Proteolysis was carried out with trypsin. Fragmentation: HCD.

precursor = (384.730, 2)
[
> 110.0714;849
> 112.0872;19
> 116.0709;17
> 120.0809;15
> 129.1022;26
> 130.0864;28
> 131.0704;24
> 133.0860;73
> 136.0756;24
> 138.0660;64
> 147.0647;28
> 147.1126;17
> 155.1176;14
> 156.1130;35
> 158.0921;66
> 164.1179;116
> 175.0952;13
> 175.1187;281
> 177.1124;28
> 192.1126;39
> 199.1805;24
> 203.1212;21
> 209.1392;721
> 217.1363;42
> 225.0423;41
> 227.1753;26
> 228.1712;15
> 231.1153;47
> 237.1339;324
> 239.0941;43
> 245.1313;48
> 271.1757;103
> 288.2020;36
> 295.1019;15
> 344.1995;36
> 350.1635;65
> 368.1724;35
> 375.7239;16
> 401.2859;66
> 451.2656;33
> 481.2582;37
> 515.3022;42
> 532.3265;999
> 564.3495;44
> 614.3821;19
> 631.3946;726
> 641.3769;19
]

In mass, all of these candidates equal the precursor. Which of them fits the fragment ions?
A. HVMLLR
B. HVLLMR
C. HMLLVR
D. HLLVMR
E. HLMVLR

A

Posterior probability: 98%
Annotated peaks: y4 at 532.3265, imm(H) at 110.0714, y5 at 631.3946, a2 at 209.1392, b2 at 237.1339, y1 at 175.1187, y2-NH3 at 271.1757, y1-NH3 at 158.0921, y3 at 401.2859, b3-H2O at 350.1635, int(ML) at 245.1313, int(VM) at 231.1153, int(ML-CO) at 217.1363, y4-NH3 at 515.3022, b4 at 481.2582, int(VML) at 344.1995, y2 at 288.2020, b3 at 368.1724, int(LL) at 227.1753, int(LL-CO) at 199.1805, int(VM-CO) at 203.1212, imm(R-NH3) at 112.0872, p-H2O++ at 375.7239